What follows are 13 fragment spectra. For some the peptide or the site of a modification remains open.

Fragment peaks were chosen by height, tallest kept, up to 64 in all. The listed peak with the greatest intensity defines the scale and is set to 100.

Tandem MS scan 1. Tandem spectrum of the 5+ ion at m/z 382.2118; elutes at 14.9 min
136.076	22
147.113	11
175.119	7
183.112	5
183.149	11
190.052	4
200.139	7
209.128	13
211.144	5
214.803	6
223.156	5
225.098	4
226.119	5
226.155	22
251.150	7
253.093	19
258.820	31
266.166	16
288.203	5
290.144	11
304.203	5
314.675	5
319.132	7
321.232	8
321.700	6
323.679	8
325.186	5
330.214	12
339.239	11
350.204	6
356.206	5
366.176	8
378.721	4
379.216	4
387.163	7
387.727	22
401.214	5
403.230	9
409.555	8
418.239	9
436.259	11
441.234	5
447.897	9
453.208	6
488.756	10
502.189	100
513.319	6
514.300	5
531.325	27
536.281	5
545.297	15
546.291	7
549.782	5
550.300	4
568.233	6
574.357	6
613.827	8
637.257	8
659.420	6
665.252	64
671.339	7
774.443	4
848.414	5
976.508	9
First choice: no confident match

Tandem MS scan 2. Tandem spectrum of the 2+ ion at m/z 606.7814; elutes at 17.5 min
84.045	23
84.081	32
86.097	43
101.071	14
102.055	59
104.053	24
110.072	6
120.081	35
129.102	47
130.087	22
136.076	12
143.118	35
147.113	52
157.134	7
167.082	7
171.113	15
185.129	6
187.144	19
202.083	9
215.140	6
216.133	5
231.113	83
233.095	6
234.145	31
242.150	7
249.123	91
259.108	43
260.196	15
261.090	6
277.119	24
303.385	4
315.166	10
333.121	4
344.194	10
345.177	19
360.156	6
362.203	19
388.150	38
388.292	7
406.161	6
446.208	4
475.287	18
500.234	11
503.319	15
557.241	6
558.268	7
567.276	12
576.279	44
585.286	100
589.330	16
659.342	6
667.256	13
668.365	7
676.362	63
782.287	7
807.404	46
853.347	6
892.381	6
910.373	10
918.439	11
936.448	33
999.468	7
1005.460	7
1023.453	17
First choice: none found

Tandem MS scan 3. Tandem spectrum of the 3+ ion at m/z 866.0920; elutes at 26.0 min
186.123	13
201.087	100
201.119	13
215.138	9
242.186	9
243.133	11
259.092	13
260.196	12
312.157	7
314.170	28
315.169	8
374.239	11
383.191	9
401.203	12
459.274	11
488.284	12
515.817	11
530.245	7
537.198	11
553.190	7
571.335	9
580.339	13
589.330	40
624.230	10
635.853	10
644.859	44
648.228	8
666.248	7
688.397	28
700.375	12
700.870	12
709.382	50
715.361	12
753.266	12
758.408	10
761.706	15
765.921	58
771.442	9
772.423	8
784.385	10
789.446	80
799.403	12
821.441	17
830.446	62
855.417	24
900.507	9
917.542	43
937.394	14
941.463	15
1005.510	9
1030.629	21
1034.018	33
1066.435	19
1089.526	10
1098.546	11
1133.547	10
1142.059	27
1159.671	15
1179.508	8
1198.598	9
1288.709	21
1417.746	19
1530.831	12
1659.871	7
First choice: AELSEGKC[Trioxidation]AELEEELKTVTNNLK, probability 90%
Chemical formula: C107H182N28O44S; Theoretical neutral mass: 2595.2585 Da; Intensity explained: 90%; Bond coverage: 19 of 22; Residues whose order the peaks leave open: A1-E2, C8-A9, L22-K23
Ions assigned: 186.123 -> GK internal, 201.087 -> b2, 215.138 -> EL-CO internal, 242.186 -> y2-H2O, 243.133 -> EL internal, 259.092 -> EE internal, 260.196 -> y2, 314.170 -> b3, 315.169 -> EGK internal, 374.239 -> y3, 383.191 -> b4-H2O, 401.203 -> b4, 459.274 -> y8 2+, 488.284 -> y4, 515.817 -> y9 2+, 530.245 -> b5, 571.335 -> y10-H2O 2+, 580.339 -> y10 2+, 589.330 -> y5, 635.853 -> y11-H2O 2+, 644.859 -> y11 2+, 688.397 -> y6, 700.375 -> y12-H2O 2+, 700.870 -> y12-NH3 2+, 709.382 -> y12 2+, 715.361 -> b7, 761.706 -> y20 3+, 765.921 -> y13 2+, 771.442 -> y7-H2O, 772.423 -> y7-NH3, 789.446 -> y7, 799.403 -> y21 3+, 821.441 -> y14-H2O 2+, 830.446 -> y14 2+, 900.507 -> y8-NH3, 917.542 -> y8, 937.394 -> b9, 941.463 -> y16 2+, 1005.510 -> y17 2+, 1030.629 -> y9, 1034.018 -> y18 2+, 1066.435 -> b10, 1089.526 -> y19-H2O 2+, 1098.546 -> y19 2+, 1133.547 -> y20-NH3 2+, 1142.059 -> y20 2+, 1159.671 -> y10, 1179.508 -> b11, 1198.598 -> y21 2+, 1288.709 -> y11, 1417.746 -> y12, 1530.831 -> y13, 1659.871 -> y14

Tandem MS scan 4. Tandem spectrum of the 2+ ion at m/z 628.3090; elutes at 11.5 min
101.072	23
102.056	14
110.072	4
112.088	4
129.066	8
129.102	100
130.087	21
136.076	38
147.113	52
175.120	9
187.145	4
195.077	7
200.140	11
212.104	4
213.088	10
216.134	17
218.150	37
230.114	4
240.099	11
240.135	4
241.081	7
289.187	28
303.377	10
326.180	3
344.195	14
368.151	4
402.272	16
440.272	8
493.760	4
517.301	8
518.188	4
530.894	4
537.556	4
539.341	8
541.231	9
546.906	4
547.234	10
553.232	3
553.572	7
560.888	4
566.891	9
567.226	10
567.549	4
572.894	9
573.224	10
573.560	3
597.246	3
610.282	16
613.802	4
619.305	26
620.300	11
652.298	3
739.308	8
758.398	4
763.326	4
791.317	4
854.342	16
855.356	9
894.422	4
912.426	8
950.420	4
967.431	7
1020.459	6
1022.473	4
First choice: SKQLEEDIAAK with an aluminium ion in place of three protons (+23.958 Da); the site is not settled, probability 90%
Ions assigned: 101.072 -> imm Q, 102.056 -> imm E, 129.102 -> y1-H2O, 130.087 -> y1-NH3, 147.113 -> y1, 200.140 -> y2-H2O, 216.134 -> b2, 218.150 -> y2, 289.187 -> y3, 326.180 -> b3-H2O, 344.195 -> b3, 402.272 -> y4, 517.301 -> y5, 610.282 -> b5, 619.305 -> prec-H2O 2+, 854.342 -> b7, 894.422 -> y8-H2O, 912.426 -> y8, 967.431 -> b8, 1020.459 -> b9-H2O, 1022.473 -> y9-H2O

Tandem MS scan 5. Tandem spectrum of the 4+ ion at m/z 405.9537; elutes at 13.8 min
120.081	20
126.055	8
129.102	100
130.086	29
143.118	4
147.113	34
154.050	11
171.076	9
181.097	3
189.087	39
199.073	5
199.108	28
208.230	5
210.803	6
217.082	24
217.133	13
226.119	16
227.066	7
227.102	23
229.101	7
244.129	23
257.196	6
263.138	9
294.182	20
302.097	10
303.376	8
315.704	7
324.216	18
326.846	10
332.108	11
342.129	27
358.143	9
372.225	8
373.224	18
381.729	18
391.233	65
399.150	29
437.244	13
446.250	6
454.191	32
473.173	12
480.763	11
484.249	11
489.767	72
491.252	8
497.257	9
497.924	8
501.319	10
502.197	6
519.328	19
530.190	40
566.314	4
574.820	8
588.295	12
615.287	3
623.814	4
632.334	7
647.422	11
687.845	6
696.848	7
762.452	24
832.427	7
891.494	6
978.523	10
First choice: not identified

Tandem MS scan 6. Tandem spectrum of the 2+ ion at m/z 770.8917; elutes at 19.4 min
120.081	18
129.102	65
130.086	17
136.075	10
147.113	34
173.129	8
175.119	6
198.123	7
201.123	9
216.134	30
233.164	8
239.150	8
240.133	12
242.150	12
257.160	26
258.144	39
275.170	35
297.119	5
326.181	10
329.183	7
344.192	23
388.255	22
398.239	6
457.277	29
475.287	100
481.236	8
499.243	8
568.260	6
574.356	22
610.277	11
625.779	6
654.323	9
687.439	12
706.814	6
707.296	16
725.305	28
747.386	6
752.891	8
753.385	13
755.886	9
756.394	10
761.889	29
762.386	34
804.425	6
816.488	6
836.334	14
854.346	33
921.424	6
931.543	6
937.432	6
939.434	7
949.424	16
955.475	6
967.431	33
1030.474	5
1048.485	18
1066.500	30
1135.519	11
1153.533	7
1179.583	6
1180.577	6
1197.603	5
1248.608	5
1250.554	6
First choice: SKQLEDELVSLQK plus an aluminium ion in place of three protons (+23.958 Da), site not determined, probability 90%
Ions assigned: 129.102 -> y1-H2O, 130.086 -> y1-NH3, 147.113 -> y1, 173.129 -> SL-CO internal, 198.123 -> b2-H2O, 201.123 -> SL internal, 216.134 -> b2, 242.150 -> QL internal, 257.160 -> y2-H2O, 258.144 -> y2-NH3, 275.170 -> y2, 326.181 -> b3-H2O, 329.183 -> SLQ internal, 344.192 -> b3, 388.255 -> y3, 457.277 -> b4, 475.287 -> y4, 568.260 -> b10-H2O 2+, 574.356 -> y5, 654.323 -> y11-H2O 2+, 687.439 -> y6, 707.296 -> b6-H2O, 725.305 -> b6, 761.889 -> prec-H2O 2+, 762.386 -> prec-NH3 2+, 816.488 -> y7, 836.334 -> b7-H2O, 854.346 -> b7, 939.434 -> a8, 949.424 -> b8-H2O, 955.475 -> y8, 967.431 -> b8, 1048.485 -> b9-H2O, 1066.500 -> b9, 1135.519 -> b10-H2O, 1153.533 -> b10, 1179.583 -> y10-H2O, 1180.577 -> y10-NH3, 1197.603 -> y10, 1248.608 -> b11-H2O

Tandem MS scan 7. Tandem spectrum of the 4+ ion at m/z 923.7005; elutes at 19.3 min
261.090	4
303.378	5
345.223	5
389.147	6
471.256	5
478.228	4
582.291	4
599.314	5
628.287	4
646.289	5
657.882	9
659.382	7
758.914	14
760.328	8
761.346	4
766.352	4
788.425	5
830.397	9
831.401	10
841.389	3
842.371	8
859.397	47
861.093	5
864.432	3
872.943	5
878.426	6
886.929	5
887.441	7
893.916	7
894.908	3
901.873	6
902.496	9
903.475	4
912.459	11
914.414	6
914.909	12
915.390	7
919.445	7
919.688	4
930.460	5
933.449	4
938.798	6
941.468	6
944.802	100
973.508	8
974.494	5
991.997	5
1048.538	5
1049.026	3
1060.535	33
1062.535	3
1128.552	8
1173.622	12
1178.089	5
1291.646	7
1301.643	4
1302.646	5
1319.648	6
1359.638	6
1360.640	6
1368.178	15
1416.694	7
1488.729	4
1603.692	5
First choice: MEQKENVPPGPEVC[Carbamidomethyl]ITHQEGEKISANENSLAVR selected as M+1, probability 99%
Chemical formula: C154H252N46O55S2; Theoretical neutral mass: 3689.7778 Da; Intensity explained: 65%; Bond coverage: 20 of 32; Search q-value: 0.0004; Residues whose order the peaks leave open: M1-E2, K4-E5, P11-E12, Q18-K22, A25-N26, N28-L30, A31-R33
Ions assigned: 261.090 -> b2, 345.223 -> y3, 389.147 -> b3, 471.256 -> KENV internal, 478.228 -> PPGPE internal, 582.291 -> y16 3+, 646.289 -> b5, 659.382 -> y6, 760.328 -> b6, 788.425 -> y7, 831.401 -> a7, 841.389 -> b7-H2O, 842.371 -> b7-NH3, 859.397 -> b7, 861.093 -> y23 3+, 864.432 -> y16-NH3 2+, 872.943 -> y16 2+, 912.459 -> y25 3+, 941.468 -> y17 2+, 944.802 -> y26 3+, 973.508 -> y9, 991.997 -> y18 2+, 1048.538 -> y19 2+, 1060.535 -> y10, 1128.552 -> y20 2+, 1173.622 -> y11, 1178.089 -> y21 2+, 1319.648 -> y24 2+, 1359.638 -> b24 2+, 1368.178 -> y25 2+, 1416.694 -> y26 2+

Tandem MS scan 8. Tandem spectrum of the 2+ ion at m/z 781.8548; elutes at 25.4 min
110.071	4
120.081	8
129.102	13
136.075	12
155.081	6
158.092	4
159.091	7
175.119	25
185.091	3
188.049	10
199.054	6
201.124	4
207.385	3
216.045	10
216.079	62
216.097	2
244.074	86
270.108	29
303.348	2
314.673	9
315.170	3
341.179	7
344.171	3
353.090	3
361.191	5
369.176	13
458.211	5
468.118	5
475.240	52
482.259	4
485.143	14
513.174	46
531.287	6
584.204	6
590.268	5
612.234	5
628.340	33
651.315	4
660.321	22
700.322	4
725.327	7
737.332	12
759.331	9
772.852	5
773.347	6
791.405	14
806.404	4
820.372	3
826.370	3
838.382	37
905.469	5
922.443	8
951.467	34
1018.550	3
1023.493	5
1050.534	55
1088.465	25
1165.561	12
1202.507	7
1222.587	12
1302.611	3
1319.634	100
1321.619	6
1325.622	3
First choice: unassigned

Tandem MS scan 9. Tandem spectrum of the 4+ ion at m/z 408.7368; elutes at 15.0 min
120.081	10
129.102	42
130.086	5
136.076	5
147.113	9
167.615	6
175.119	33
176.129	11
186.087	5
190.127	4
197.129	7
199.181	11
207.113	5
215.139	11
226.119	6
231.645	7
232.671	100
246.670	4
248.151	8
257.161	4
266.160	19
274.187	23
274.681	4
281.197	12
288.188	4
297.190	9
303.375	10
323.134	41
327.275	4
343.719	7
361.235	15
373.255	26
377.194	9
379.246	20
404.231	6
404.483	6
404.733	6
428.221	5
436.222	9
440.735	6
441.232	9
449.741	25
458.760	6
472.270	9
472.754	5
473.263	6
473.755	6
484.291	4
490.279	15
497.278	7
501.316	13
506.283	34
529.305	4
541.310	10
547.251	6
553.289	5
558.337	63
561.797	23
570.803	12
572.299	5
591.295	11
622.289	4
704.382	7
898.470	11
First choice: HKIIELD[Dehydrated]DKGQVVR, probability 45% / HKIIELDD[Dehydrated]KGQVVR, probability 45%
Positional isomers that this scan does not fully resolve.
Ions assigned for the first candidate: 175.119 -> y1, 186.087 -> GQ internal, 190.127 -> b3 2+, 246.670 -> b4 2+, 248.151 -> b2-H2O, 257.161 -> y2-NH3, 266.160 -> b2, 274.187 -> y2, 343.719 -> y6 2+, 361.235 -> b3-H2O, 373.255 -> y3, 379.246 -> b3, 404.231 -> prec-H2O 4+, 404.483 -> prec-NH3 4+, 404.733 -> prec-NH3 4+ M+1, 440.735 -> y8-H2O 2+, 441.232 -> y8-NH3 2+, 449.741 -> y8 2+, 473.755 -> b8 2+, 484.291 -> y4-NH3, 497.278 -> y9-H2O 2+, 501.316 -> y4, 506.283 -> y9 2+, 541.310 -> y5-NH3, 558.337 -> y5, 561.797 -> y10-H2O 2+, 570.803 -> y10 2+, 898.470 -> y8

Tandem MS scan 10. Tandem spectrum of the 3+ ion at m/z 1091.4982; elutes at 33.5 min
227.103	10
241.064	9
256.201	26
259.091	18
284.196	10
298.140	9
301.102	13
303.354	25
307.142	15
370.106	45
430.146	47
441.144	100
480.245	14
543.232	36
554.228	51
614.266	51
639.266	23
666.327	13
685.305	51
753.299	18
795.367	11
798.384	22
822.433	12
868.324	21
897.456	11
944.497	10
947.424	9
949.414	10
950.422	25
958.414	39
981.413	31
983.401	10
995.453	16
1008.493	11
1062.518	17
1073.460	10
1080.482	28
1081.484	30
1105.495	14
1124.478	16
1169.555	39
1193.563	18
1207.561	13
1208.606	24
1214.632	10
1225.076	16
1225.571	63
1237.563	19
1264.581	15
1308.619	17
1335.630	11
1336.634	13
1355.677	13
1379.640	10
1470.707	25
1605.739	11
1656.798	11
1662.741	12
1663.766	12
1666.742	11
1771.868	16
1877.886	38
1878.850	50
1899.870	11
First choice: KSDLFQDDLYPDTAGPEAALEAEEWFEGK selected as M+1, probability 85% / something unlisted, probability 15%
Chemical formula: C147H211N33O52; Theoretical neutral mass: 3270.4881 Da; Intensity explained: 25%; Bond coverage: 13 of 28; Residues whose order the peaks leave open: K1-D8, P11-A14, P16-E17, A22-E23, F26-K29
Ions assigned: 298.140 -> PEA internal, 480.245 -> y4, 554.228 -> y9-NH3 2+, 666.327 -> y5, 795.367 -> y6, 949.414 -> b8, 950.422 -> b8 M+1, 995.453 -> y8, 1062.518 -> b9, 1105.495 -> y20 2+, 1124.478 -> y9, 1207.561 -> b10-H2O, 1225.571 -> b10, 1237.563 -> y10, 1308.619 -> y11, 1379.640 -> y12, 1605.739 -> y14, 1662.741 -> y15, 1666.742 -> b15

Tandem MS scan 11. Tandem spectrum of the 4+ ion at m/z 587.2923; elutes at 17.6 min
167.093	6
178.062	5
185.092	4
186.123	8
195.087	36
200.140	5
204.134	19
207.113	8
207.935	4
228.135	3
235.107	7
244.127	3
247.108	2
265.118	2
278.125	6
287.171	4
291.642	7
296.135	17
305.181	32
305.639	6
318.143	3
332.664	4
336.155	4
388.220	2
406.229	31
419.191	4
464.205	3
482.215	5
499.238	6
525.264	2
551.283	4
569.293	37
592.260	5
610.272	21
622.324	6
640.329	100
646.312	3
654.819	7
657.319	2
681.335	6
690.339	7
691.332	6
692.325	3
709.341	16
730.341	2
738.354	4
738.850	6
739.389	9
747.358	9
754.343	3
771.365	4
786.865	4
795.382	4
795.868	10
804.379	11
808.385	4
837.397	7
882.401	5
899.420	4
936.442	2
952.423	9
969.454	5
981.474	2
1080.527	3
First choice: GHTWQVQDKIDANNVAYTTGK, probability 99%
Chemical formula: C102H156N30O34; Theoretical neutral mass: 2345.1400 Da; Intensity explained: 86%; Bond coverage: 17 of 20; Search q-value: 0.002; Residues whose order the peaks leave open: G1-H2, I10-D11, G20-K21
Ions assigned: 167.093 -> a2, 186.123 -> y2-H2O, 195.087 -> b2, 200.140 -> QV-CO internal, 204.134 -> y2, 207.113 -> AY-CO internal, 228.135 -> QV internal, 235.107 -> AY internal, 244.127 -> DK internal, 247.108 -> YT-H2O internal, 265.118 -> YT internal, 278.125 -> b3-H2O, 287.171 -> y3-H2O, 296.135 -> b3, 305.181 -> y3, 305.639 -> b5 2+, 318.143 -> AYT-H2O internal, 336.155 -> AYT internal, 388.220 -> y4-H2O, 406.229 -> y4, 464.205 -> b4-H2O, 482.215 -> b4, 551.283 -> y5-H2O, 569.293 -> y5, 592.260 -> b5-H2O, 610.272 -> b5, 640.329 -> y6, 646.312 -> b11-NH3 2+, 654.819 -> b11 2+, 681.335 -> b18 3+, 690.339 -> b12 2+, 691.332 -> b6-H2O, 709.341 -> b6, 738.354 -> b13-H2O 2+, 738.850 -> b13-NH3 2+, 739.389 -> y7, 747.358 -> b13 2+, 795.382 -> b14-H2O 2+, 795.868 -> b14-NH3 2+, 804.379 -> b14 2+, 837.397 -> b7, 952.423 -> b8, 1080.527 -> b9

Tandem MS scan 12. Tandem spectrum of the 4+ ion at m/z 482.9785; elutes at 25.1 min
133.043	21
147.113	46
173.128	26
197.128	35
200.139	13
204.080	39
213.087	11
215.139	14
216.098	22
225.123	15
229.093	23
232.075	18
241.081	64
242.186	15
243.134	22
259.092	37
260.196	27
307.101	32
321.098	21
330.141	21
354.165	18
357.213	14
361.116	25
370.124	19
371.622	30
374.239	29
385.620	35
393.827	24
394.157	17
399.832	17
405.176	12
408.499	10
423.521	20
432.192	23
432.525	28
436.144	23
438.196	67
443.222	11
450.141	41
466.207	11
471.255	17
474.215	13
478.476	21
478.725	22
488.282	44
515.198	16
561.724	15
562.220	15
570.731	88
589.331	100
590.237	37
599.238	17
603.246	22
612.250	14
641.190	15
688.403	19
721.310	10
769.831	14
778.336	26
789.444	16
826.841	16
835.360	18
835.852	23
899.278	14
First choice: C[Carbamidomethyl]AELEEELKTVTNNLK and a calcium ion in place of two protons (+37.947 Da), position not fixed by the fragments, probability 90%
Ions assigned: 133.043 -> a1, 147.113 -> y1, 204.080 -> a2, 215.139 -> EL-CO internal, 216.098 -> TN internal, 225.123 -> EL-H2O internal, 229.093 -> NN internal, 232.075 -> b2, 241.081 -> EE-H2O internal, 242.186 -> y2-H2O, 243.134 -> EL internal, 259.092 -> EE internal, 260.196 -> y2, 330.141 -> TNN internal, 357.213 -> y3-NH3, 361.116 -> b3, 374.239 -> y3, 443.222 -> TNNL internal, 471.255 -> y4-NH3, 478.476 -> prec-H2O 4+, 478.725 -> prec-NH3 4+, 488.282 -> y4, 561.724 -> b9-H2O 2+, 562.220 -> b9-NH3 2+, 570.731 -> b9 2+, 589.331 -> y5, 612.250 -> b10-H2O 2+, 641.190 -> b5, 688.403 -> y6, 721.310 -> b12 2+, 778.336 -> b13 2+, 789.444 -> y7, 826.841 -> b14-NH3 2+, 835.360 -> b14 2+, 899.278 -> b7

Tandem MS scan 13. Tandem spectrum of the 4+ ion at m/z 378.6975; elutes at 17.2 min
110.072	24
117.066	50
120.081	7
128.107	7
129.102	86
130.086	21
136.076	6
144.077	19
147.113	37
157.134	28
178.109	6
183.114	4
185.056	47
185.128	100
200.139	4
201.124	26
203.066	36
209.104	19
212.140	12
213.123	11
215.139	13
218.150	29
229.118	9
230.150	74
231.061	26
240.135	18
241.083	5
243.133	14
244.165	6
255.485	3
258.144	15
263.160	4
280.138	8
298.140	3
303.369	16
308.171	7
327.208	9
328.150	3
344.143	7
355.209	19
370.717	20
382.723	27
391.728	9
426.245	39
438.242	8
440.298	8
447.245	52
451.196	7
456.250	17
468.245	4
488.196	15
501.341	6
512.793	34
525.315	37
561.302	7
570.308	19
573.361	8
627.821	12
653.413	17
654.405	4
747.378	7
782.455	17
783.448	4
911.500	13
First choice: [Carbamidomethyl]-SIDDLEEKVAHAK, probability 60% / something unlisted, probability 40%
Ions assigned: 110.072 -> imm H, 117.066 -> a1, 129.102 -> y1-H2O, 130.086 -> y1-NH3, 147.113 -> y1, 178.109 -> y3 2+, 200.139 -> y2-H2O, 201.124 -> y2-NH3, 203.066 -> DD-CO internal, 209.104 -> AH internal, 215.139 -> LE-CO internal, 218.150 -> y2, 229.118 -> ID internal, 230.150 -> a2, 231.061 -> DD internal, 240.135 -> b2-H2O, 243.133 -> LE internal, 258.144 -> b2, 263.160 -> y5 2+, 308.171 -> VAH internal, 327.208 -> y6 2+, 344.143 -> IDD internal, 355.209 -> y3, 382.723 -> y7-H2O 2+, 391.728 -> y7 2+, 426.245 -> y4, 447.245 -> y8-H2O 2+, 456.250 -> y8 2+, 488.196 -> b4, 512.793 -> y9 2+, 525.315 -> y5, 561.302 -> y10-H2O 2+, 570.308 -> y10 2+, 627.821 -> y11 2+, 653.413 -> y6, 782.455 -> y7, 911.500 -> y8

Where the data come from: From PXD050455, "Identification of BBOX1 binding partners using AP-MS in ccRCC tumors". Material from Homo sapiens was analysed. Experimental condition: material: cell-derived xenograft tumor; extract: HA-agarose immunoprecipitate, tryptic digest. Digestion of the proteins employed trypsin. The fragmentation method was HCD, and the measurements were made on Q Exactive HF.